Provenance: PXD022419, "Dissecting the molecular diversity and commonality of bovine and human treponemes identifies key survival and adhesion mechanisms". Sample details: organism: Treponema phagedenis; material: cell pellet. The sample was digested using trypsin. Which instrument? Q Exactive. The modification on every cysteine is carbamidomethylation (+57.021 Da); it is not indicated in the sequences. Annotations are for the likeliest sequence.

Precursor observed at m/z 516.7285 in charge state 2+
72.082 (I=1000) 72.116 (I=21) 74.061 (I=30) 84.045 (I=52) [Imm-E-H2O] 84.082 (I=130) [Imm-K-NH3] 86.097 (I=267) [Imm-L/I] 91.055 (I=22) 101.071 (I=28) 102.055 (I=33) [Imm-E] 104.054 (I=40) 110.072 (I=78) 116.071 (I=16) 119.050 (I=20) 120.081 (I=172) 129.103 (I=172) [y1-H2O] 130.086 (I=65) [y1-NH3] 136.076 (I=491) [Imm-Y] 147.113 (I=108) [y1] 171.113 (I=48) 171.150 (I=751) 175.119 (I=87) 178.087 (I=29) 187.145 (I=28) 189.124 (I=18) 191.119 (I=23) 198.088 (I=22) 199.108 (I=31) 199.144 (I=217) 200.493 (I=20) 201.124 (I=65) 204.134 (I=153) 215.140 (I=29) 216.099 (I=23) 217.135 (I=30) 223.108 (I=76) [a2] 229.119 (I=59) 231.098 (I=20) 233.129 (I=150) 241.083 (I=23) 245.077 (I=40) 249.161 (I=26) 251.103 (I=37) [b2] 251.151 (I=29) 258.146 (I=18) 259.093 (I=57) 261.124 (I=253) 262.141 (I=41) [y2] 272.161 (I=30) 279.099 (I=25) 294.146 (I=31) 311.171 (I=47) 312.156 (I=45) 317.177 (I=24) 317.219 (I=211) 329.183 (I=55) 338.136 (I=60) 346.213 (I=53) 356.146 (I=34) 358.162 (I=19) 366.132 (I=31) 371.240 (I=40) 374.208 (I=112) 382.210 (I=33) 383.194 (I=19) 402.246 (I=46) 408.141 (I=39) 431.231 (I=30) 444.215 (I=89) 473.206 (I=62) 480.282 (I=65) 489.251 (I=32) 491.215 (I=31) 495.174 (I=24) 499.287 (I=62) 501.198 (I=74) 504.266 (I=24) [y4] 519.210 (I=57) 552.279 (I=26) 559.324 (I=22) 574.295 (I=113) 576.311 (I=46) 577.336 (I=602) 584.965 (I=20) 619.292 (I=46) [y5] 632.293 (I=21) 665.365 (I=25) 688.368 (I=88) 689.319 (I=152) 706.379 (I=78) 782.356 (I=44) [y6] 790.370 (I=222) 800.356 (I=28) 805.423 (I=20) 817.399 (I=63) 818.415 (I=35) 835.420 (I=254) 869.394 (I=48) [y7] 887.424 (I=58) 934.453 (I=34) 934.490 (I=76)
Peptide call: YSYDEIDK
Confidence: 0.90
Competing matches: none in contention
Precursor error: -2.2 ppm
Explained intensity: 19%
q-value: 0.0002
Observed mass: 1031.442 Da
Likely co-fragmented peptide: VVEEPYIGK, 2+, precursor 517.28. Ions: b2 (199.144); y2 (204.134); y3 (317.219); y4 (480.282); y5 (577.336); y6 (706.379); y7 (835.420); y8 (934.490)